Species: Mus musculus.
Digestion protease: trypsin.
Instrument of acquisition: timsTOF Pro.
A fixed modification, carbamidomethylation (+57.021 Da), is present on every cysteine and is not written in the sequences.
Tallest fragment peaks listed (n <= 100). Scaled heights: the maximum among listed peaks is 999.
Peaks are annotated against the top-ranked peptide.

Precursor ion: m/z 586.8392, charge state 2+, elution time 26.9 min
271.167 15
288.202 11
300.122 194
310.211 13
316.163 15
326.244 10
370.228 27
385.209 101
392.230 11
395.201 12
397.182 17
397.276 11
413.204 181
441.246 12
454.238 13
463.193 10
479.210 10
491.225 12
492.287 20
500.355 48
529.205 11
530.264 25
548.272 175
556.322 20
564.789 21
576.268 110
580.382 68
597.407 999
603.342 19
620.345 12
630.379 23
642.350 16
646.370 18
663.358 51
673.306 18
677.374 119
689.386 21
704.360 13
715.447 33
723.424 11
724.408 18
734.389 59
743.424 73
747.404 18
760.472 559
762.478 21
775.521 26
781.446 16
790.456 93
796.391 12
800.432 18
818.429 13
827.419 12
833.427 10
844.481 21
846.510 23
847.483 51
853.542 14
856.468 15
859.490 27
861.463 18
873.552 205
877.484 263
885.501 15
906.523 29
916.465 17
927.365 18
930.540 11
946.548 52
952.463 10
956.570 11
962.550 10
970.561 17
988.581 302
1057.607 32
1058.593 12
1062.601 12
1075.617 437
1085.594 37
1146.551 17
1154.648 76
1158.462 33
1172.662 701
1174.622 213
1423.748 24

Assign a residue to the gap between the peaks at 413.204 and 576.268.
A gap of 163.064 fits tyrosine (Y), residue mass 163.063.

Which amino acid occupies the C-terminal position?
That is arginine (R).

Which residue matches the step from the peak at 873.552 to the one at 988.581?
It works out to 115.029, which fits aspartate (D) (residue mass 115.027).

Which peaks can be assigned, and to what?
288.202: y_2
500.355: y_4
597.407: y_5
760.472: y_6
873.552: y_7
988.581: y_8
1075.617: y_9
300.122: b_3
413.204: b_4
576.268: b_5
673.306: b_6
580.382: y_5-NH3
970.561: y_8-H2O
1057.607: y_9-H2O
1058.593: y_9-NH3
385.209: a_4
548.272: a_5
1172.662: prec
310.211: int PLV
326.244: int LVL
479.210: int SDLY

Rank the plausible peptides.
PSDLYPLVLR, 0.99

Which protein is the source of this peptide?
Nucleolar and coiled-body phosphoprotein 1 (Nolc1, E9Q5C9), residues 11 to 20.

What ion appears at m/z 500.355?
You are looking at y_4 at m/z 500.355, which corresponds to the last 4 residues (LVLR), charge 1+.

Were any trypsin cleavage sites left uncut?
None.